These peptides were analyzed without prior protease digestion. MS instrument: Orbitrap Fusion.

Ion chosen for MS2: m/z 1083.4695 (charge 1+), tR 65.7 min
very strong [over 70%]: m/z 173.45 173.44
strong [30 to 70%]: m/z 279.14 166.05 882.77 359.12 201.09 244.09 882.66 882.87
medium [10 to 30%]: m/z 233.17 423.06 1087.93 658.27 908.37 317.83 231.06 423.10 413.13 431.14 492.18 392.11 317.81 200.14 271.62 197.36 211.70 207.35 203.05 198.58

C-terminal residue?
Methionine, M.

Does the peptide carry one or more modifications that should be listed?
Yes, list oxidation on M9.

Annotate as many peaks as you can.
y1	166.05
y2	279.14
b2	201.09
b4	431.14
b6	658.27
b4-H2O	413.13
internal-DDQ	359.12

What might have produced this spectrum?
AEDDQVFLM[Oxidation], near certain, 99%

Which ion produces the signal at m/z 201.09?
For m/z 201.09, the assignment is b2: the first 2 residues (AE), charge 1+.

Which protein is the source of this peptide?
Cytoplasmic dynein 1 light intermediate chain 1 (DYNC1LI1, Q9Y6G9), residues 369 to 377.

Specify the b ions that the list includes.
b2, b4 and b6.

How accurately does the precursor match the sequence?
Taking 1083.4663 as the calculated m/z, the error equals +3.0 ppm.